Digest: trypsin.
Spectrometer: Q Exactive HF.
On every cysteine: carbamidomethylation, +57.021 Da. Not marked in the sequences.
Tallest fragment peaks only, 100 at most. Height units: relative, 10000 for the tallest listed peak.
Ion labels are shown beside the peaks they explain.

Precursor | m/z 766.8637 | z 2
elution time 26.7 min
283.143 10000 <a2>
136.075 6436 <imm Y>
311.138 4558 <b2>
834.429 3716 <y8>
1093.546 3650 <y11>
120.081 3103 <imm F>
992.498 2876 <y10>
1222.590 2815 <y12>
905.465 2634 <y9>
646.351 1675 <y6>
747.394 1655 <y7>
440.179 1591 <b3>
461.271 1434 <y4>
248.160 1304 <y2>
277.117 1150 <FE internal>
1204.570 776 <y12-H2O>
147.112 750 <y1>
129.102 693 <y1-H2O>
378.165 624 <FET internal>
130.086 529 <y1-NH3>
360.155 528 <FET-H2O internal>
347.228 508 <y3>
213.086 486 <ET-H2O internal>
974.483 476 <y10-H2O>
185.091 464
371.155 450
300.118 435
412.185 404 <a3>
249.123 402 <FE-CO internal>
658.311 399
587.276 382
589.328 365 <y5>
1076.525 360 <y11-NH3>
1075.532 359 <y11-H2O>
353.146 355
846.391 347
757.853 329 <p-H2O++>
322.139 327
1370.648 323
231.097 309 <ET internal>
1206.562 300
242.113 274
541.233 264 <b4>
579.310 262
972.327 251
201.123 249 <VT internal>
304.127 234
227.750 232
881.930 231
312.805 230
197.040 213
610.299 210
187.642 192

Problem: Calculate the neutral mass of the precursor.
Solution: 1531.713 Da, calculated as (m/z − 1.00728) × 2.

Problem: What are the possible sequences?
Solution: YFETSASTGQNVTK (prob. 0.99)

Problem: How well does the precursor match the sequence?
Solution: Since the calculated m/z is 766.8650, the error works out to -1.7 ppm.

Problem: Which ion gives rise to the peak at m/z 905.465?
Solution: The ion observed at m/z 905.465 is y9. It represents the last 9 residues (ASTGQNVTK), charge 1+.